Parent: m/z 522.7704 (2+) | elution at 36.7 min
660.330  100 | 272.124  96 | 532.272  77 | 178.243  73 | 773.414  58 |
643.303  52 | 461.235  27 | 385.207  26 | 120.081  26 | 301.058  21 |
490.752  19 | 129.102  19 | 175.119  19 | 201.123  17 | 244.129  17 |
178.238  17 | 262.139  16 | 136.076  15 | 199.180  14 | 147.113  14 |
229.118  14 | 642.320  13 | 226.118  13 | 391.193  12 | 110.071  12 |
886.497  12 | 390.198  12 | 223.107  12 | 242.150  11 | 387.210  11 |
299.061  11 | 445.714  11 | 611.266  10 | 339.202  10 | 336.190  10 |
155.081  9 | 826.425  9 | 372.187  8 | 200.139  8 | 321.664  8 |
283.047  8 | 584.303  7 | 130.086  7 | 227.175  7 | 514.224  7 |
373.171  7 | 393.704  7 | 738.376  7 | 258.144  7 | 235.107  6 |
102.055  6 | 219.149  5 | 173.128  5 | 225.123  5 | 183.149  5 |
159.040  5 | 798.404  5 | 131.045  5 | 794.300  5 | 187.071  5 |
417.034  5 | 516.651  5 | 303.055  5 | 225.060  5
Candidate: [Carbamyl]-DLLQAAQDK - good
Elemental formula: C43H73N13O17
Mass error: +1.4 ppm
Intensity explained: 58%
Bonds covered: 8 of 8
Taxon: Homo sapiens
Stretches of unproven order: none
Peak identities:
- 129.102: y_1-H2O+
- 130.086: y_1-NH3+
- 131.045: a_1+
- 147.113: y_1+
- 159.040: b_1+
- 199.180: int. LL-CO
- 227.175: int. LL
- 242.150: int. LQ
- 244.129: a_2+
- 262.139: y_2+
- 272.124: b_2+
- 321.664: y_6-H2O++
- 372.187: y_3-H2O+
- 373.171: y_3-NH3+
- 385.207: b_3+
- 387.210: y_7++
- 390.198: y_3+
- 461.235: y_4+
- 532.272: y_5+
- 584.303: b_5+
- 642.320: y_6-H2O+
- 643.303: y_6-NH3+
- 660.330: y_6+
- 773.414: y_7+
- 886.497: y_8+

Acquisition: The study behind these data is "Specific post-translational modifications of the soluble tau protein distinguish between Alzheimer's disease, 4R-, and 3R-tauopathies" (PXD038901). The biological source of the sample is Homo sapiens. The sample: material: post mortem brain cortex. The protease used was trypsin. How were the spectra acquired? On Orbitrap Fusion Lumos, using HCD.